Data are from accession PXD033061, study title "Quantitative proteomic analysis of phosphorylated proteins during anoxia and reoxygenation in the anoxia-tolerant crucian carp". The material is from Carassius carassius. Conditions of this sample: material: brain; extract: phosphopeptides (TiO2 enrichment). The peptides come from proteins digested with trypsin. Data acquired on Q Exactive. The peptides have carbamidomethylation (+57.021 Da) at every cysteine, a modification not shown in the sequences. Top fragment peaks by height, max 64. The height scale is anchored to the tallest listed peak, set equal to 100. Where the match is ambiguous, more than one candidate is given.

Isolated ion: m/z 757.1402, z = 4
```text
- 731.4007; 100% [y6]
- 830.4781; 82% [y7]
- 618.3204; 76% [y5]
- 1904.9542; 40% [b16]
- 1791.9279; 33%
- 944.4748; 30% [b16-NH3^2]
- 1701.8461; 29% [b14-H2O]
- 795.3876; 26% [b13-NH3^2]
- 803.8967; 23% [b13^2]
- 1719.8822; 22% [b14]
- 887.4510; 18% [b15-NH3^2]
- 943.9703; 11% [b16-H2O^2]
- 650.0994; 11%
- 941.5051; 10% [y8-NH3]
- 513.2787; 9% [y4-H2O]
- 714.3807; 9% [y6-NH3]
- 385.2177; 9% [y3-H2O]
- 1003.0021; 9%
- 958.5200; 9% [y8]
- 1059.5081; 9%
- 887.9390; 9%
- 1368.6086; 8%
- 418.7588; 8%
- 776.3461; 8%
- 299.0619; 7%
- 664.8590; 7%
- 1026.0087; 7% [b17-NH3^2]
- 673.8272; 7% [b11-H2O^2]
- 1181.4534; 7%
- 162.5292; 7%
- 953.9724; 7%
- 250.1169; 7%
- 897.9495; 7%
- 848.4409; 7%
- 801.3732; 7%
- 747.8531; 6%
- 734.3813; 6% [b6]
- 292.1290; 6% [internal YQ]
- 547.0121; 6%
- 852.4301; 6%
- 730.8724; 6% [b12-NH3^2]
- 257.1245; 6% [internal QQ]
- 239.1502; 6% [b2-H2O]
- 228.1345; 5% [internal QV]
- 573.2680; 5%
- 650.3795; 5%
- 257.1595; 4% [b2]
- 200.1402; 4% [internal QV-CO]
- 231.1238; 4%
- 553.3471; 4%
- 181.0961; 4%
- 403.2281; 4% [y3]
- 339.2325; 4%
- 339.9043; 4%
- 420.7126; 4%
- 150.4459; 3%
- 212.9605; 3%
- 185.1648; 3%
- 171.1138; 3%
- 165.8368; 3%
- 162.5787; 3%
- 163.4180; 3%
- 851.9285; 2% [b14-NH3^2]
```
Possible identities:
#1 QKHPDKEMEQLIELANYQVLSQQQK (0.90)
Mods: none | Chemical formula: C131H213N37O43S | Calculated mass: 3024.5339 Da | Error: -0.7 ppm | Explained intensity: 71% | Backbone bonds with an ion: 10 of 24 | Order not fixed by the main ion series: Q1-K2, H3-K6, E7-E13, A15-N16, S21-Q22, Q23-K25